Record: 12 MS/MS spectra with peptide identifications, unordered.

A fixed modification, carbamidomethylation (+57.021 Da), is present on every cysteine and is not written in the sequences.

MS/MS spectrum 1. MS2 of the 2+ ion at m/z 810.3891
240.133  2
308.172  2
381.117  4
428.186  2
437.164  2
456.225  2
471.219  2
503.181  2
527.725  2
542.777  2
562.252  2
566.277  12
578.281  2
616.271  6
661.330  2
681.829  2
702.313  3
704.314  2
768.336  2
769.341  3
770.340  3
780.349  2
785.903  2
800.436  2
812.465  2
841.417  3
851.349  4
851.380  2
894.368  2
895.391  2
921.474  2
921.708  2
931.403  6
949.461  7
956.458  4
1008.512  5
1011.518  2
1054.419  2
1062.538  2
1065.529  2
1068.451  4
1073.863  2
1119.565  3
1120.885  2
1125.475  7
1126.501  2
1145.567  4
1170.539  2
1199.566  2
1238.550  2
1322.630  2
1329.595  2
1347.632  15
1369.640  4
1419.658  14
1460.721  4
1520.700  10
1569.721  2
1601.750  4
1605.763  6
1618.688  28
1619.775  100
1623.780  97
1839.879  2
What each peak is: 841.417 [y6] | 956.458 [y7] | 542.777 [y8++] | 1199.566 [y9] | 681.829 [y10++] | 1419.658 [y11] | 1520.700 [y12] | 894.368 [b8] | 1170.539 [b10] | 240.133 [b3-H2O] | 1619.775 [parent]
Proposed sequence: VTGYDKDDYLFQR - 90%
PTMs: none
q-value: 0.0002

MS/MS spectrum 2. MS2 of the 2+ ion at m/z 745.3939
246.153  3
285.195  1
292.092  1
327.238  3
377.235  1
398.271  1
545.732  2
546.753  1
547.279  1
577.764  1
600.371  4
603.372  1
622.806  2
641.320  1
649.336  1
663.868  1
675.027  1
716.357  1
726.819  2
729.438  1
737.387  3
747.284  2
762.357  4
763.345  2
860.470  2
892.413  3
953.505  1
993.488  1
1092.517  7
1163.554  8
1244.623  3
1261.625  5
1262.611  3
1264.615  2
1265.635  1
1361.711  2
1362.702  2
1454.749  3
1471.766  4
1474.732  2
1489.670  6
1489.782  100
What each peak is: 246.153 [y2] | 762.357 [y7] | 1092.517 [y10] | 546.753 [y10++] | 1163.554 [y11] | 1262.611 [y12] | 327.238 [b3] | 398.271 [b4] | 600.371 [b6] | 1244.623 [b12] | 622.806 [y12-H2O++] | 649.336 [b13-H2O++] | 1489.782 [parent]
Proposed sequence: KVVATTQMQAADAR - 90%
PTMs: none
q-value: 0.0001

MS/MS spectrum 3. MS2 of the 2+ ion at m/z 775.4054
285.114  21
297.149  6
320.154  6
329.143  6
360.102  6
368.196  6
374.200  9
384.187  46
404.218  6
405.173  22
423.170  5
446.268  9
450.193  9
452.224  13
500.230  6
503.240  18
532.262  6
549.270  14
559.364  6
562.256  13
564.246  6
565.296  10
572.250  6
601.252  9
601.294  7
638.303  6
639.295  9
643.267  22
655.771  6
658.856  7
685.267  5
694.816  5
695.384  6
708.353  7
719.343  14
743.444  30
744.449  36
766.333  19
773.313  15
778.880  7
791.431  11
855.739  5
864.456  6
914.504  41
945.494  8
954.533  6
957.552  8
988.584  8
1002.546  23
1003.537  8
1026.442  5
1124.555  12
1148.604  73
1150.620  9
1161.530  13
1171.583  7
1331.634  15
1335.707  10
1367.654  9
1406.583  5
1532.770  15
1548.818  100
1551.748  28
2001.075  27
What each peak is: 446.268 [y3] | 559.364 [y4] | 743.444 [y6] | 914.504 [y8] | 1148.604 [y10] | 549.270 [b5] | 658.856 [y12-H2O++] | 285.114 [b3-H2O] | 384.187 [b4-H2O]
Proposed sequence: SQSVFSGNPSIWLK - 90%
PTMs: none
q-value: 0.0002

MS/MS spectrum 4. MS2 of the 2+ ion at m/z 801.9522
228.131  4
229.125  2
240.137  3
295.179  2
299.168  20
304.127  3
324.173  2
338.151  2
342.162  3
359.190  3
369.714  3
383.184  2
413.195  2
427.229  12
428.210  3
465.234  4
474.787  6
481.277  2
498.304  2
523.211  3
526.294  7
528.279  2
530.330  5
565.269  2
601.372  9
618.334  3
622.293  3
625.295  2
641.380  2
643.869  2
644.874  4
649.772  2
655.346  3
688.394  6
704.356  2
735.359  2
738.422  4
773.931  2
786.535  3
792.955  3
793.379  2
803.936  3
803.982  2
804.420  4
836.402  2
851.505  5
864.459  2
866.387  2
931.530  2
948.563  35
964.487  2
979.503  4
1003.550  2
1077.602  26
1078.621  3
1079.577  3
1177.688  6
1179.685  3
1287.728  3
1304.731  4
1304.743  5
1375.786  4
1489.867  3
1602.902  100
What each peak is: 530.330 [y4] | 601.372 [y5] | 738.422 [y6] | 851.505 [y7] | 948.563 [y8] | 474.787 [y8++] | 1077.602 [y9] | 1304.731 [y11] | 1375.786 [y12] | 688.394 [y12++] | 228.131 [b2] | 299.168 [b3] | 427.229 [b4] | 526.294 [b5] | 655.346 [b6] | 931.530 [y8-NH3] | 1287.728 [y11-NH3] | 643.869 [y11-H2O++] | 735.359 [b7-NH3] | 528.279 [b10-H2O++] | 498.304 [a5] | 792.955 [parent-H2O++] | 1602.902 [parent]
Proposed sequence: NLAQVEPLHAEILR - 99%
PTMs: none
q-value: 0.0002

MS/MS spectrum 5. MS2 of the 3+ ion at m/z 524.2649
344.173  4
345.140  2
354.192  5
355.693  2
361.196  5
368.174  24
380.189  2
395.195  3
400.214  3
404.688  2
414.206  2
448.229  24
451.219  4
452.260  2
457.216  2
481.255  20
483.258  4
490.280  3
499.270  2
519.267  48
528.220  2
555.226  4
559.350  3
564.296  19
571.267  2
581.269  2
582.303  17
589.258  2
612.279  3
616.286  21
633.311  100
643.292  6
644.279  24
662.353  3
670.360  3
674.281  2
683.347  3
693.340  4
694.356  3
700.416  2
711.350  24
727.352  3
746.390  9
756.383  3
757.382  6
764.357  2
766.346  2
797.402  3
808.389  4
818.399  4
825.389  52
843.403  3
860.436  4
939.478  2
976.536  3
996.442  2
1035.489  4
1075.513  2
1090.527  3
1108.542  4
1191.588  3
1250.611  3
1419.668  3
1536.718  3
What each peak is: 361.196 [y2] | 448.229 [y3] | 519.267 [y4] | 633.311 [y5] | 746.390 [y6] | 860.436 [y7] | 1090.527 [y9] | 368.174 [b3] | 481.255 [b4] | 582.303 [b5] | 711.350 [b6] | 825.389 [b7] | 344.173 [y2-NH3] | 616.286 [y5-NH3] | 843.403 [y7-NH3] | 727.352 [y12-H2O++] | 564.296 [b5-H2O] | 693.340 [b6-H2O] | 404.688 [b7-NH3++] | 1035.489 [b9-NH3] | 345.140 [int(TEN)]
Proposed sequence: VHMITENINASWR - 99%
PTMs: none
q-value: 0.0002

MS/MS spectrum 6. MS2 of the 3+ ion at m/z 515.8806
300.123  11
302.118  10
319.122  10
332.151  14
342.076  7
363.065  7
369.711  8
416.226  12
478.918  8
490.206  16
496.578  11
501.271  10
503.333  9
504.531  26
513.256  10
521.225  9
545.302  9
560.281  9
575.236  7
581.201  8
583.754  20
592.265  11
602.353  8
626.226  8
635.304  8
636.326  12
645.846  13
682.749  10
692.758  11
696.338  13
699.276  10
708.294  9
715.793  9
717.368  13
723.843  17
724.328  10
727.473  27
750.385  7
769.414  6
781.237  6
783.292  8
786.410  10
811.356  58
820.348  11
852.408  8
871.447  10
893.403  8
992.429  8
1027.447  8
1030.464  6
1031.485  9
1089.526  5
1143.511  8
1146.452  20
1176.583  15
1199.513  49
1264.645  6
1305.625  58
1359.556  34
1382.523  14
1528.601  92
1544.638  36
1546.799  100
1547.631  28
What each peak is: 696.338 [y5] | 811.356 [y6] | 521.225 [y8++] | 1199.513 [y10] | 1359.556 [y11] | 319.122 [a2]
Proposed sequence: WCGTTEDYDRDK - 90%
PTMs: only the fixed ones
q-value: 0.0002

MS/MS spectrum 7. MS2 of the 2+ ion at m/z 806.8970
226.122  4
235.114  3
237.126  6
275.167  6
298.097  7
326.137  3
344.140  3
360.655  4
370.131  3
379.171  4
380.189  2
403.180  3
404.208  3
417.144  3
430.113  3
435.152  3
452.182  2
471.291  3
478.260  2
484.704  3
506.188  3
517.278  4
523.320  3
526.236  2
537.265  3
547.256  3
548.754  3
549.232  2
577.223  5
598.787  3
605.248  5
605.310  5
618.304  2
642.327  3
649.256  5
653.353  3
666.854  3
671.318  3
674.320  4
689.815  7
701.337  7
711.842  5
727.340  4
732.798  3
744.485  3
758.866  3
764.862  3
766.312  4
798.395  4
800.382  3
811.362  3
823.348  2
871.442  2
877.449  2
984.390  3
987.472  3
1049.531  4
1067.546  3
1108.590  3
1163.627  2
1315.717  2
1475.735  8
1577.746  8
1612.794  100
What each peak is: 275.167 [y3] | 404.208 [y4] | 1315.717 [y13] | 1475.735 [y14] | 298.097 [b2] | 435.152 [b3] | 506.188 [b4] | 577.223 [b5] | 548.754 [b10++] | 877.449 [y8-NH3] | 417.144 [b3-H2O] | 549.232 [a5] | 798.395 [parent-NH3++]
Proposed sequence: HCHAAAATYILEAGK - 90%
PTMs: only the fixed ones
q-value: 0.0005

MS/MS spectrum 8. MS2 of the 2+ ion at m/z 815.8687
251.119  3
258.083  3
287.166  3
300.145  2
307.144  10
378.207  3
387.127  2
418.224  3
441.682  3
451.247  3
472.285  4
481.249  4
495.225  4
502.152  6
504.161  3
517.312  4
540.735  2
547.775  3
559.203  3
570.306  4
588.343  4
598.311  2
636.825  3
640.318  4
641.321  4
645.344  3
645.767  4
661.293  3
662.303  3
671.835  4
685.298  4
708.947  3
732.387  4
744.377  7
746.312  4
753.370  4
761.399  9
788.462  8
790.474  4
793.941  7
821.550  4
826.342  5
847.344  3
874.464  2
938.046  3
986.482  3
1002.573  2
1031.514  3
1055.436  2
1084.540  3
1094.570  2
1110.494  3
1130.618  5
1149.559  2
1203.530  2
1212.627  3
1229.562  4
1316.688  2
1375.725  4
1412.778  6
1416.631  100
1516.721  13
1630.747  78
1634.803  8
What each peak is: 307.144 [y2] | 640.318 [y5] | 1416.631 [y11] | 826.342 [b7-H2O]
Proposed sequence: DVPCEDKFSFVCK - 90%
PTMs: only the fixed ones
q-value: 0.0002

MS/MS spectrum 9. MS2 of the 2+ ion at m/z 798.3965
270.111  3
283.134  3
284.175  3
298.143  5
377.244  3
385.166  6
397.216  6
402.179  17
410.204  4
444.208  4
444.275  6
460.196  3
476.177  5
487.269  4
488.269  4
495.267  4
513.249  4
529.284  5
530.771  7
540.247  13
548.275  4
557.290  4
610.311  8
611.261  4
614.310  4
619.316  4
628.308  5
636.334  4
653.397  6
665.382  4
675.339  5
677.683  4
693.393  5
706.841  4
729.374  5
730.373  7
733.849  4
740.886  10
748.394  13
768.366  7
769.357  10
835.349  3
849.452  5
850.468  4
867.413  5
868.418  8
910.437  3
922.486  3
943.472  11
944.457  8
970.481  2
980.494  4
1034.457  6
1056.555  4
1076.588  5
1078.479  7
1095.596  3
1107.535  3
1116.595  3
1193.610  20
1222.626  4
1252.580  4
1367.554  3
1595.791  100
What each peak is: 284.175 [y2] | 444.208 [y3] | 557.290 [y4] | 729.374 [y6] | 943.472 [y8] | 1056.555 [y9] | 1193.610 [y10] | 740.886 [y13++] | 540.247 [b5] | 768.366 [b7] | 867.413 [b8] | 675.339 [y12-H2O++] | 298.143 [b3-H2O] | 385.166 [b4-H2O] | 1595.791 [parent]
Proposed sequence: DISSHLDVTALCHK - 99%
PTMs: only the fixed ones
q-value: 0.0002

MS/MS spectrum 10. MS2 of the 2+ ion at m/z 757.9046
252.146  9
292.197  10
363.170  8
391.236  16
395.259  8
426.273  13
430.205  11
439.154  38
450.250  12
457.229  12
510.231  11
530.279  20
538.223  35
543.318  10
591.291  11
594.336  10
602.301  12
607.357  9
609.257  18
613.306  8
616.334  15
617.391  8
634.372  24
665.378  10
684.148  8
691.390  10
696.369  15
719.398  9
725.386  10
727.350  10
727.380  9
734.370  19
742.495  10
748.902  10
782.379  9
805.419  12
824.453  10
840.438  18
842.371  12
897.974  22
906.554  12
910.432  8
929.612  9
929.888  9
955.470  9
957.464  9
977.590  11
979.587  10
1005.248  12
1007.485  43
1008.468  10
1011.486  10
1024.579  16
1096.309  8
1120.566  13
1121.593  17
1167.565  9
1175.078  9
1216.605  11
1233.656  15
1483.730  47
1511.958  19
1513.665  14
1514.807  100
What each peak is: 391.236 [y3] | 906.554 [y8] | 977.590 [y9] | 607.357 [y11++] | 439.154 [b4] | 538.223 [b5] | 609.257 [b6] | 1011.486 [b10] | 510.231 [a5] | 748.902 [parent-H2O++] | 1514.807 [parent]
Proposed sequence: ADDHVAFAIAIMLK - 90%
PTMs: none
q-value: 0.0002

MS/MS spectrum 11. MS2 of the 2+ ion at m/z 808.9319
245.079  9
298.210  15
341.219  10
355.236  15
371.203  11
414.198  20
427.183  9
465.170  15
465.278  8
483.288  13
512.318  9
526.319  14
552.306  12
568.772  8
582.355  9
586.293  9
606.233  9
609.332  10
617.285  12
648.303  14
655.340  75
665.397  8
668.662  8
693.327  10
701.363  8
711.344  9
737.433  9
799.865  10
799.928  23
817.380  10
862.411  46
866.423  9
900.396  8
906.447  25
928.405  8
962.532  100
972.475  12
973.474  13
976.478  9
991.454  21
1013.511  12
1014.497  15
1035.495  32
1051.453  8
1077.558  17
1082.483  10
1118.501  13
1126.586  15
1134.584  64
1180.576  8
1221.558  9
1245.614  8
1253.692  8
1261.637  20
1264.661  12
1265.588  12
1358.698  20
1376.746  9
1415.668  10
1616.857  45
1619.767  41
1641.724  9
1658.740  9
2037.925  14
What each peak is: 552.306 [y4] | 665.397 [y5] | 962.532 [y8] | 1077.558 [y9] | 1134.584 [y10] | 355.236 [b4] | 483.288 [b5] | 655.340 [b7] | 1245.614 [y11-NH3] | 1358.698 [y12-NH3] | 465.278 [b5-H2O] | 799.928 [parent-H2O++] | 1616.857 [parent] | 414.198 [int(LQGD)]
Proposed sequence: LGALQGDPEALTLYR - 90%
PTMs: none
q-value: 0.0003

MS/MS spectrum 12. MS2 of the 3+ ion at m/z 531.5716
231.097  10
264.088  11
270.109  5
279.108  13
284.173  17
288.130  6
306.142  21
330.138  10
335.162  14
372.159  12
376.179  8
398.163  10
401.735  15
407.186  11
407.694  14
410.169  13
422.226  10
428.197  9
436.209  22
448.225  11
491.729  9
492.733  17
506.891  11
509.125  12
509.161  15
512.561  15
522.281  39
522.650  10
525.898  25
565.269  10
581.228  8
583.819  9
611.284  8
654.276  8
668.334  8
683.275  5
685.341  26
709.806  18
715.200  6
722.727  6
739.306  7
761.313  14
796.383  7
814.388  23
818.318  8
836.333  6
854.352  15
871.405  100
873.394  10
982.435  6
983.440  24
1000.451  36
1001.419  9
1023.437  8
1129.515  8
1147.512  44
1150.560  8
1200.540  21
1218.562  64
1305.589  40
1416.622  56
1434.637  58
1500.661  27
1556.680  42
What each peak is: 284.173 [y2] | 522.281 [y4] | 685.341 [y5] | 814.388 [y6] | 407.694 [y6++] | 871.405 [y7] | 436.209 [y7++] | 1000.451 [y8] | 1147.512 [y9] | 1218.562 [y10] | 1305.589 [y11] | 1434.637 [y12] | 796.383 [y6-H2O] | 982.435 [y8-H2O] | 491.729 [y8-H2O++] | 1129.515 [y9-H2O] | 1200.540 [y10-H2O] | 1416.622 [y12-H2O] | 270.109 [b3-H2O] | 761.313 [b8-H2O] | 525.898 [parent-NH3+++] | 231.097 [int(TE)]
Proposed sequence: GTESAFEGEYTHHK - 99%
PTMs: none
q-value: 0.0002

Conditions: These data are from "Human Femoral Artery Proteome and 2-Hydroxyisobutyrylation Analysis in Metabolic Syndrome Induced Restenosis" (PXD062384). The biological material was derived from Homo sapiens. Proteins were cut into peptides with trypsin. Which instrument? timsTOF Pro. Charge deconvolution was applied to those fragments whose charge was readable.